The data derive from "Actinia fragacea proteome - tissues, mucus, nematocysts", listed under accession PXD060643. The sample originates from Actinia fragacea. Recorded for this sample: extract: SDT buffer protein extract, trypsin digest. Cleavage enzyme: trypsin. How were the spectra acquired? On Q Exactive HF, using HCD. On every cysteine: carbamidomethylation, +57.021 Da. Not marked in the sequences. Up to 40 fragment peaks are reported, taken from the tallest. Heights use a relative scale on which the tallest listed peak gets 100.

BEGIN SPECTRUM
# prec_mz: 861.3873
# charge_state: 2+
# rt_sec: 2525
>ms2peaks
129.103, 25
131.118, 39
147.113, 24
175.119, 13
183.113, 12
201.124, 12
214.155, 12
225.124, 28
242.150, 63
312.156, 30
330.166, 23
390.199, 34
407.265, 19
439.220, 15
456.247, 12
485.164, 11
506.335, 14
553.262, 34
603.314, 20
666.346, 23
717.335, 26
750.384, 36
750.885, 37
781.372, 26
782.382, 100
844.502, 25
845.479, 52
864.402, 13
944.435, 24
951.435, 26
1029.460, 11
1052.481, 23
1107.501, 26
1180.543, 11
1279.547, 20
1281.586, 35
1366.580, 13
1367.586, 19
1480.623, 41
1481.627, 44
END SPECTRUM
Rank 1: IQNSGDYYDLYGGEK
How sure: very strong
PTMs: none
Formula: C76H108N18O28
Theoretical neutral mass: 1720.7580 Da
Intensity explained: 43%
Protein match: protein-tyrosine-phosphatase (LOC116294928, A0A6P8HSR6)
Neutral mass: 1720.760 Da
Annotation:
242.150	b2
1481.627	y13 M+1
1480.623	y13
390.199	y4
553.262	y5
225.124	b2-NH3
1107.501	y9
781.372	y7
129.103	y1-H2O
944.435	y8
147.113	y1
666.346	y6
1279.547	y11
1367.586	y12 M+1
1366.580	y12
214.155	a2